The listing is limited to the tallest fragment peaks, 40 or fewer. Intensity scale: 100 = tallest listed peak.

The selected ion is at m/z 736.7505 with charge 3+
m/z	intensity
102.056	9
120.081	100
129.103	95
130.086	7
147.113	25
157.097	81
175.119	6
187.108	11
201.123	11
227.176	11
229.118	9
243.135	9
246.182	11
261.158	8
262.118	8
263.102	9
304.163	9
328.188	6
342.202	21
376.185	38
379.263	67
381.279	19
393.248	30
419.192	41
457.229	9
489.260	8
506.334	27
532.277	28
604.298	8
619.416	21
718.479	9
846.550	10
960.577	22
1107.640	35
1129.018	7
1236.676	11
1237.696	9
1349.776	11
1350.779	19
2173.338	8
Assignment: [Carbamyl]-LFDLLDVLEFNQVIIFVK, probability 99%
Calculated monoisotopic mass: 2207.2242 Da
Share of listed intensity explained: 82%
Cleavages seen: 15 of 17
Taxon: Homo sapiens
Observed mass: 2207.230 Da
Peaks accounted for: 147.113: y1, 246.182: y2, 393.248: y3, 506.334: y4, 619.416: y5, 718.479: y6, 846.550: y7, 960.577: y8, 1107.640: y9, 1236.676: y10, 1349.776: y11, 157.097: b1, 304.163: b2, 419.192: b3, 532.277: b4, 130.086: y1-NH3, 129.103: a1, 201.123: internal-DL-CO, 227.176: internal-LL, 229.118: internal-DL, 243.135: internal-LE, 261.158: internal-IF, 262.118: internal-FN, 263.102: internal-FD, 328.188: internal-LDV, 342.202: internal-DLL, 376.185: internal-FDL, 457.229: internal-DLLD, 102.056: imm E, 120.081: imm F

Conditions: The sample material stems from Homo sapiens. Conditions of this sample: material: cell line; strain: TOV112DR. The peptides come from proteins digested with trypsin. Fragmentation technique: HCD.